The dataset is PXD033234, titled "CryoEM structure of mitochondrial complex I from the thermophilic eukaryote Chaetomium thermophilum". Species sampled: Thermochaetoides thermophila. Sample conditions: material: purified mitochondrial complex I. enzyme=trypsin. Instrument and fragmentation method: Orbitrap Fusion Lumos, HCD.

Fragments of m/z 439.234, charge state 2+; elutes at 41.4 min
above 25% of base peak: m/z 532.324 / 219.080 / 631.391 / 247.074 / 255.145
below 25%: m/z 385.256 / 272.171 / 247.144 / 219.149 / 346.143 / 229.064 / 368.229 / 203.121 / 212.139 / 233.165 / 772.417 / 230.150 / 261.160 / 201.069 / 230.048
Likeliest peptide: DMVFLPR [99%]
Mods: none
Molecular formula: C40H64N10O10S
Monoisotopic mass: 876.4528 Da
Intensity explained: 97%
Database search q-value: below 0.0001
Protein: Fatty acid desaturase domain-containing protein (CTHT_0000240, G0RXS7)
Position in protein: 201-207
Species: Chaetomium thermophilum
Residues the ladder does not order: D1-M2, P6-R7
Marked peaks: 219.080 a2; 219.149 int(VF-CO); 229.064 b2-H2O; 233.165 int(FL-CO); 247.074 b2; 247.144 int(VF); 255.145 y2-NH3; 261.160 int(FL); 272.171 y2; 346.143 b3; 368.229 y3-NH3; 385.256 y3; 532.324 y4; 631.391 y5